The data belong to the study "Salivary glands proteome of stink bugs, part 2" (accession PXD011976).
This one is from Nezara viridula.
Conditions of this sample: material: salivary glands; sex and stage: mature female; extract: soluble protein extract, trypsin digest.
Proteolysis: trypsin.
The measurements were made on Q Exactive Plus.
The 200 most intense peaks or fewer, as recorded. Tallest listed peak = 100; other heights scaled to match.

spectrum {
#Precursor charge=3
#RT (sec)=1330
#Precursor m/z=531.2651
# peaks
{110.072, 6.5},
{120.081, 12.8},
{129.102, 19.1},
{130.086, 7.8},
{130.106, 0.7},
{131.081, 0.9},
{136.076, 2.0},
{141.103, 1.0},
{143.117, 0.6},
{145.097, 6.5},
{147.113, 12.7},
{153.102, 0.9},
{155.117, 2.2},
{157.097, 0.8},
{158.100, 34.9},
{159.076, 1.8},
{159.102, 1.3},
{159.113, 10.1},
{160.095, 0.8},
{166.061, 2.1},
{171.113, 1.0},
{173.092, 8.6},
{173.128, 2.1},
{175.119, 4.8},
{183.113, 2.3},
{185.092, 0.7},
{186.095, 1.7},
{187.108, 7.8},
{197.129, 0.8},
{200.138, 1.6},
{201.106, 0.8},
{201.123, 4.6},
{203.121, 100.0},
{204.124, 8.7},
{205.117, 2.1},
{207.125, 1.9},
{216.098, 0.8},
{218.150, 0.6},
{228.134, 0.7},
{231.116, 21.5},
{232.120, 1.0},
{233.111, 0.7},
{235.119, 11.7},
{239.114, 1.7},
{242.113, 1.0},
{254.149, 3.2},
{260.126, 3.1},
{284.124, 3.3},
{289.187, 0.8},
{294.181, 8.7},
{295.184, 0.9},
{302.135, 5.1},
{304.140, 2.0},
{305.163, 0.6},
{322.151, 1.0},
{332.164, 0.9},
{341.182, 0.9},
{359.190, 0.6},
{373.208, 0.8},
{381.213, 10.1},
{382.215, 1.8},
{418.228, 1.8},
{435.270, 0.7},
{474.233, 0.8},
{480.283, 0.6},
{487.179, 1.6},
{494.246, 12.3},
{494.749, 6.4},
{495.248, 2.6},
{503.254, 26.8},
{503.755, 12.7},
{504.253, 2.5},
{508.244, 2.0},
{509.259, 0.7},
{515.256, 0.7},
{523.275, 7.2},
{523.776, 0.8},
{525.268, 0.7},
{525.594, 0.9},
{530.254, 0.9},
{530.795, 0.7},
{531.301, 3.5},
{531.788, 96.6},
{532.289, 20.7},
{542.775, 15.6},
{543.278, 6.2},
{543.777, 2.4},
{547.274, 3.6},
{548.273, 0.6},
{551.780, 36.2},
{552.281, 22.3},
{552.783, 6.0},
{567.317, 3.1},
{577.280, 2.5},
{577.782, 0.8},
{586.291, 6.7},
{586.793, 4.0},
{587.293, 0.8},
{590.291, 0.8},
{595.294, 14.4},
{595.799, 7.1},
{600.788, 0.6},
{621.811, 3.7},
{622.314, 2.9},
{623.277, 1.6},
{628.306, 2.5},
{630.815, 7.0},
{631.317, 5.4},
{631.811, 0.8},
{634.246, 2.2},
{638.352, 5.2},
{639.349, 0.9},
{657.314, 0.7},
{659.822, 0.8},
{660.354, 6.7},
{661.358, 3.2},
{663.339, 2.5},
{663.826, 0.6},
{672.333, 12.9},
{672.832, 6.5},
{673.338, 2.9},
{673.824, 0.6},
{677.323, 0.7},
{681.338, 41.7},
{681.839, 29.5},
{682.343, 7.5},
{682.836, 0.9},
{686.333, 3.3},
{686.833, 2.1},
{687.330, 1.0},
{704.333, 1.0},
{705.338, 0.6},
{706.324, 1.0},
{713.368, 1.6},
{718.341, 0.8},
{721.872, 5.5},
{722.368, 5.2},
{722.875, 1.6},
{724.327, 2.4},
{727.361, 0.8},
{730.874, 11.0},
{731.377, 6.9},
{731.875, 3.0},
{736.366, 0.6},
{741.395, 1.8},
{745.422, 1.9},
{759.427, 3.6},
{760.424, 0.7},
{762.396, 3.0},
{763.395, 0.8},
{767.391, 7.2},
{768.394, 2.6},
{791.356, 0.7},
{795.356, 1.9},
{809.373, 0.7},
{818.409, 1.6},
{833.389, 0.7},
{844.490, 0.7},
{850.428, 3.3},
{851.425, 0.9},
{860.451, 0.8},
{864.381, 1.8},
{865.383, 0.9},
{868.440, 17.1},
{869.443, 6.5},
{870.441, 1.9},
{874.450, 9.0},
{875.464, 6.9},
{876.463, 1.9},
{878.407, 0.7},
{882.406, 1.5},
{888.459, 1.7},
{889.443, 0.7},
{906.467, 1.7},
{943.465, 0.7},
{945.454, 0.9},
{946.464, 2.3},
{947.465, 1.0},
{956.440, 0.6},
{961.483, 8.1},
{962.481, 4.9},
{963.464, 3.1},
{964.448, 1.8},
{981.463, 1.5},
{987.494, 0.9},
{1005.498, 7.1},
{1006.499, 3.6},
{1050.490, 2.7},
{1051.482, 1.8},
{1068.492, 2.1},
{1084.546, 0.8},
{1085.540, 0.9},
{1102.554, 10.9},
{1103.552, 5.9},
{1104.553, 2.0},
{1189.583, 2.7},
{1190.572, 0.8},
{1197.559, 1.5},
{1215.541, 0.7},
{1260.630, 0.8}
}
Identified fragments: 147.113 -> y1 | 294.181 -> y2 | 381.213 -> y3 | 480.283 -> y4 | 567.317 -> y5 | 638.352 -> y6 | 767.391 -> y7 | 868.440 -> y8 | 1005.498 -> y9 | 503.254 -> y9 2+ | 1102.554 -> y10 | 551.780 -> y10 2+ | 1189.583 -> y11 | 595.294 -> y11 2+ | 1260.630 -> y12 | 630.815 -> y12 2+ | 681.338 -> y13 2+ | 730.874 -> y14 2+ | 231.116 -> b2 | 332.164 -> b3 | 129.102 -> y1-H2O | 130.086 -> y1-NH3 | 850.428 -> y8-H2O | 987.494 -> y9-H2O | 494.246 -> y9-H2O 2+ | 1084.546 -> y10-H2O | 542.775 -> y10-H2O 2+ | 586.291 -> y11-H2O 2+ | 621.811 -> y12-H2O 2+ | 672.333 -> y13-H2O 2+ | 721.872 -> y14-H2O 2+ | 203.121 -> a2 | 525.594 -> prec-NH3 3+ | 131.081 -> internal AS-CO | 145.097 -> internal TA-CO | 157.097 -> internal SP-CO | 159.076 -> internal AS | 159.113 -> internal SV-CO | 173.092 -> internal TA | 173.128 -> internal VT-CO | 183.113 -> internal VT-H2O | 185.092 -> internal SP | 187.108 -> internal SV | 201.123 -> internal VT | 207.125 -> internal PH-CO | 235.119 -> internal PH | 239.114 -> internal HT | 242.113 -> internal TAS-H2O | 260.126 -> internal TAS | 284.124 -> internal TEA-H2O | 302.135 -> internal TEA | 304.140 -> internal SPH-H2O | 322.151 -> internal SPH | 359.190 -> internal VTAS | 623.277 -> internal PHTEAS | 110.072 -> Imm-H | 120.081 -> Imm-F | 130.106 -> y1-H2O 13C | 204.124 -> a2 13C | 232.120 -> b2 13C | 295.184 -> y2 13C | 382.215 -> y3 13C | 494.749 -> y9-H2O 2+ 13C | 495.248 -> y9-H2O 2+ 13C2 | 503.755 -> y9 2+ 13C | 504.253 -> y9 2+ 13C2 | 543.278 -> y10-H2O 2+ 13C | 543.777 -> y10-H2O 2+ 13C2 | 552.281 -> y10 2+ 13C | 552.783 -> y10 2+ 13C2 | 586.793 -> y11-H2O 2+ 13C | 587.293 -> y11-H2O 2+ 13C2 | 595.799 -> y11 2+ 13C | 622.314 -> y12-H2O 2+ 13C | 631.317 -> y12 2+ 13C | 639.349 -> y6 13C | 672.832 -> y13-H2O 2+ 13C | 673.338 -> y13-H2O 2+ 13C2 | 681.839 -> y13 2+ 13C | 682.343 -> y13 2+ 13C2 | 722.368 -> y14-H2O 2+ 13C | 722.875 -> y14-H2O 2+ 13C2 | 731.377 -> y14 2+ 13C | 731.875 -> y14 2+ 13C2 | 768.394 -> y7 13C | 851.425 -> y8-H2O 13C | 869.443 -> y8 13C | 870.441 -> y8 13C2 | 1006.499 -> y9 13C | 1085.540 -> y10-H2O 13C | 1103.552 -> y10 13C | 1104.553 -> y10 13C2
Potential peptides:
1) MVTASPHTEASVSFK (prob. 0.99)
Modifications: none
Chemical formula: C69H110N18O23S
Mass error: +1.4 ppm
Protein match: Tripeptidyl-peptidase 2 (NEZAVI_LOCUS9684, A0A9P0HEE7)
Position in protein: 791-805
Neutral mass: 1590.773 Da
Residues whose order the peaks leave open: none